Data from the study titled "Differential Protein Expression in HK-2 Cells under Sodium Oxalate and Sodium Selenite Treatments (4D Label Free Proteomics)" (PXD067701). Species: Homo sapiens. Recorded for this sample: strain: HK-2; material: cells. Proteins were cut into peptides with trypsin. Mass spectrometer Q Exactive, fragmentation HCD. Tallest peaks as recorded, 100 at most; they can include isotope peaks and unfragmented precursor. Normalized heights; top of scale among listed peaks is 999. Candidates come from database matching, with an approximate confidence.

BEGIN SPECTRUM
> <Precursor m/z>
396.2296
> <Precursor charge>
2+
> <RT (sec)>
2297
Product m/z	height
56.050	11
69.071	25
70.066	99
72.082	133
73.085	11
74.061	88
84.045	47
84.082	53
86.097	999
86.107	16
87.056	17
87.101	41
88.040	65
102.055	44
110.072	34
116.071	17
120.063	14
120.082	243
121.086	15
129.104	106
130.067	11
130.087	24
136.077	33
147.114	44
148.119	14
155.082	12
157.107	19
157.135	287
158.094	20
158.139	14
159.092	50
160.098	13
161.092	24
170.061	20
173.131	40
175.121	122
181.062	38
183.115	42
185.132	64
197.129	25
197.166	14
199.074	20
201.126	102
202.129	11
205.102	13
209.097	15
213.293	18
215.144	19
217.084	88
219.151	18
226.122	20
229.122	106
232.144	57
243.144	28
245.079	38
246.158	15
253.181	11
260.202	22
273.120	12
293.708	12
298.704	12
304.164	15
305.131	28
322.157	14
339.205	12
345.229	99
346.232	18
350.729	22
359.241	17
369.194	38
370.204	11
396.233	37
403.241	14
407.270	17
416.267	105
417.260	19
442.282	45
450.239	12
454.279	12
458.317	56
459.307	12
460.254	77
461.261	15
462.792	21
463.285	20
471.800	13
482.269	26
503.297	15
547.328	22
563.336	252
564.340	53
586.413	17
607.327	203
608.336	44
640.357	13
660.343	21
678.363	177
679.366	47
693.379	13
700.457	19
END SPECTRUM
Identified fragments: 175.12 y1 +R, 246.16 y2 +A, 359.24 y3 +L, 416.27 y4 +G, 563.34 y5 +F, 678.36 y6 +D, 229.12 b2 +ID, 158.09 y1-NH3, 660.34 y6-H2O, 201.13 a2, 157.14 int. LA-CO, 185.13 int. LA, 86.10 L/I immonium, 88.04 D immonium, 120.08 F immonium, 87.10 L/I immonium isotope, 121.09 F immonium isotope, 158.14 int. LA-CO isotope, 202.13 a2 isotope, 564.34 y5 isotope, 679.37 y6 isotope
Possible peptides:
* IDFGLAR (prob. 90%)
* LDFGLAR (prob. 10%)
The I/L forms fit the peaks equally well.
Modified residues: none; Theoretical neutral mass: 790.4337 Da; Explained intensity: 52%; Bonds covered: 6 of 6; Order taken from the database: none